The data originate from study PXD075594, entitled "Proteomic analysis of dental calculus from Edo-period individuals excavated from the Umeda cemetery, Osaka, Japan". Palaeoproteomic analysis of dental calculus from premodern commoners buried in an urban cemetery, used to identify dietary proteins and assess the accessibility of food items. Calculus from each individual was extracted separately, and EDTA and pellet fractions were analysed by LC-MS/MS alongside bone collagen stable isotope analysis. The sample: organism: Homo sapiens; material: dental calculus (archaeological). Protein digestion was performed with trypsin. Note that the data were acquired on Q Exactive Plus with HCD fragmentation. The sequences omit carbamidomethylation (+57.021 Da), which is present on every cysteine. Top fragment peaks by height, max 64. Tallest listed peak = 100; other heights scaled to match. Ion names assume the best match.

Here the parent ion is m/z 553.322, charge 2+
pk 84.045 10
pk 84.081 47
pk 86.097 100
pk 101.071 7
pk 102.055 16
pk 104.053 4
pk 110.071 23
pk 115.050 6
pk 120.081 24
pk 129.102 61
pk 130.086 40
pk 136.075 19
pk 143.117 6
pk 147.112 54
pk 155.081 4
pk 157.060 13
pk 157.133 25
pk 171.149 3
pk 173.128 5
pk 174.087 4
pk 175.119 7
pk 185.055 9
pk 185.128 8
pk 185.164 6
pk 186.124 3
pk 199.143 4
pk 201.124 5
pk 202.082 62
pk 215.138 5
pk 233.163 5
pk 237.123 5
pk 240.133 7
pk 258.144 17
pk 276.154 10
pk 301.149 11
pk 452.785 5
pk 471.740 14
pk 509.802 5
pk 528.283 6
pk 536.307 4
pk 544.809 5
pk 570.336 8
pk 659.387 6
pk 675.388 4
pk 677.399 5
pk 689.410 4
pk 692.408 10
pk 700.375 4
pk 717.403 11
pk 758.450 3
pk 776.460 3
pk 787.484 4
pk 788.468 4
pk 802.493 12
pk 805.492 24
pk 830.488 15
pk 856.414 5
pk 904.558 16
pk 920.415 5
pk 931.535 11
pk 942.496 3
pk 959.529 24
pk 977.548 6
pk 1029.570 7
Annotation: y1 = 147.112, y2 = 276.154, y4 = 536.307, y5 = 692.408, y6 = 805.492, y7 = 904.558, y7(2+) = 452.785, y8(2+) = 509.802, b2 = 202.082, b3 = 301.149, b5 = 570.336, b6 = 717.403, b7 = 830.488, b8 = 959.529, y1-H2O = 129.102, y1-NH3 = 130.086, y2-H2O = 258.144, y6-H2O = 787.484, y6-NH3 = 788.468, b2-NH3 = 185.055, b6-NH3 = 700.375, b8-NH3 = 942.496, a2 = 174.087, a6 = 689.410, a7 = 802.493, a8 = 931.535, parent-NH3(2+) = 544.809, immonium E-H2O = 84.045, immonium K-NH3 = 84.081, immonium L/I = 86.097, immonium E = 102.055, immonium F = 120.081
First choice: SNVIRFLEK
Posterior probability: 0.99
Other possibilities: none close
Modified residues: none | Formula: C50H84N14O14 | Cleavages seen: 8 of 8